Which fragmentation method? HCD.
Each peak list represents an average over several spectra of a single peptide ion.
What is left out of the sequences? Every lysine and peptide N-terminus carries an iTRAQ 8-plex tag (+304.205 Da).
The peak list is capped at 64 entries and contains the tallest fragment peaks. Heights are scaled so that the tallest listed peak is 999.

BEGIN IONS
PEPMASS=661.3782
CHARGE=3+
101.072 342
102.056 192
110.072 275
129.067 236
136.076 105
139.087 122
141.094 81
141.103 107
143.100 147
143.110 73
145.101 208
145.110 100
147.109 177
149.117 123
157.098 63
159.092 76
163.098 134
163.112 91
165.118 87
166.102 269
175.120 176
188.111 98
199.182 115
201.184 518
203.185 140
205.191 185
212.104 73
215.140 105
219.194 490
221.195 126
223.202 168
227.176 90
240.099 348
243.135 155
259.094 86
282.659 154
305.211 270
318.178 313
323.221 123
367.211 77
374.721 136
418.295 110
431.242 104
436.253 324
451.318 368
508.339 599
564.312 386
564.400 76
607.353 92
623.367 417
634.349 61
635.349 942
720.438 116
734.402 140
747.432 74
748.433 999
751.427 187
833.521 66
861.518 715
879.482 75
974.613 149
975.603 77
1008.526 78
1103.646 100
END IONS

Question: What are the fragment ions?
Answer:
Q immonium 101.072
E immonium 102.056
int LL-CO 199.182
int LE-CO 215.140
int LL 227.176
int LE 243.135
tag ion 305.211
y4-H2O++ 367.211
y5-H2O++ 431.242
b1 436.253
y1 451.318
y2 508.339
b2 564.312
a3 607.353
y3 623.367
b3 635.349
a4 720.438
y4-NH3 734.402
b4 748.433
y4 751.427
a5 833.521
b5 861.518
y5 879.482
y6 1008.526
b7 1103.646

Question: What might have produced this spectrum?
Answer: MQALLLEQQDGK
Conf.: high

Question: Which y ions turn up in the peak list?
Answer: y1, y2, y3, y4, y5 and y6.

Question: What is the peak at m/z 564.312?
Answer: At m/z 564.312 the ion is b2, which denotes the first 2 residues (MQ), charge 1+.